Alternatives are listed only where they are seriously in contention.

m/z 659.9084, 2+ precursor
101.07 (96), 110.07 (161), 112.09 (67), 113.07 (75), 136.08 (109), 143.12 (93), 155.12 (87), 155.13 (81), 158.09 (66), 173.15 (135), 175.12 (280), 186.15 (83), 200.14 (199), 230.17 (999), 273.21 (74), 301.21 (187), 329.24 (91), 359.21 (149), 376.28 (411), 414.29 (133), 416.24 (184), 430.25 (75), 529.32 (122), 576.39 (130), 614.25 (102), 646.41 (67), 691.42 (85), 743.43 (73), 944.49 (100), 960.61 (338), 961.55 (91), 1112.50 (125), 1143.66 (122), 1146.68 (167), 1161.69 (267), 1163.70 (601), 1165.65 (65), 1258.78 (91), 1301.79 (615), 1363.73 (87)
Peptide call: (tmt)-EIRDSLK(tmt) (confidence 45%); else (tmt)-ELRDSIK(tmt) (confidence 45%)
Measured neutral mass: 1317.802 Da
Annotated peaks, assuming the first:
376.28,y1
576.39,y3
691.42,y4
960.61,y6
359.21,b1
743.43,b4
112.09,Imm-R-NH3
230.17,tag ion

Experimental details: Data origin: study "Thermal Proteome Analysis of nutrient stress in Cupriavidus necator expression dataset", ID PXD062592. Sample from Cupriavidus necator H16. Cleaved with trypsin. These spectra were measured on Q Exactive. Charge deconvolution was applied to those fragments whose charge was readable.